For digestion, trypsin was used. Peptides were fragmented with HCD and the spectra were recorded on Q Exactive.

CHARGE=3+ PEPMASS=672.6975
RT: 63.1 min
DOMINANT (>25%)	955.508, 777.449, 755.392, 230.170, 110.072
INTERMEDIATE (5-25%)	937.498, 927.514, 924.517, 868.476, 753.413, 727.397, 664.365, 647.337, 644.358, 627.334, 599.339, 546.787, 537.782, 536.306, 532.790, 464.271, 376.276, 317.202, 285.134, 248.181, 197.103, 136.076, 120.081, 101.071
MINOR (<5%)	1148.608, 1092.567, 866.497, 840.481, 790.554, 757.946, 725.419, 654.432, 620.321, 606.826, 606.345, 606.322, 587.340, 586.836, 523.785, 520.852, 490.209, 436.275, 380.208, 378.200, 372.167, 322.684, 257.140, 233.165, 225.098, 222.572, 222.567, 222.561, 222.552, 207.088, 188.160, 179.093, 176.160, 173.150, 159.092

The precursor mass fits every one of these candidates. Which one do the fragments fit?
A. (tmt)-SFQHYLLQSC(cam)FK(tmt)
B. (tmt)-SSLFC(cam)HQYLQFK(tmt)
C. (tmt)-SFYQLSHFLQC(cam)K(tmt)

Answer: C

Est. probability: 99%
Peaks accounted for:
| m/z | ion |
|---|---|
| 376.28 | y_1 |
| 536.31 | y_2 |
| 664.37 | y_3 |
| 777.45 | y_4 |
| 924.52 | y_5 |
| 1148.61 | y_7 |
| 317.20 | b_1 |
| 464.27 | b_2 |
| 627.33 | b_3 |
| 755.39 | b_4 |
| 868.48 | b_5 |
| 955.51 | b_6 |
| 1092.57 | b_7 |
| 546.79 | b_7++ |
| 620.32 | b_8++ |
| 647.34 | y_3-NH3 |
| 937.50 | b_6-H2O |
| 537.78 | b_7-H2O++ |
| 436.28 | a_2 |
| 599.34 | a_3 |
| 727.40 | a_4 |
| 840.48 | a_5 |
| 927.51 | a_6 |
| 197.10 | internal SH-CO |
| 207.09 | internal SH-H2O |
| 225.10 | internal SH |
| 257.14 | internal HF-CO |
| 285.13 | internal HF |
| 372.17 | internal SHF |
| 101.07 | immonium Q |
| 110.07 | immonium H |
| 120.08 | immonium F |
| 136.08 | immonium Y |
| 230.17 | whole tag |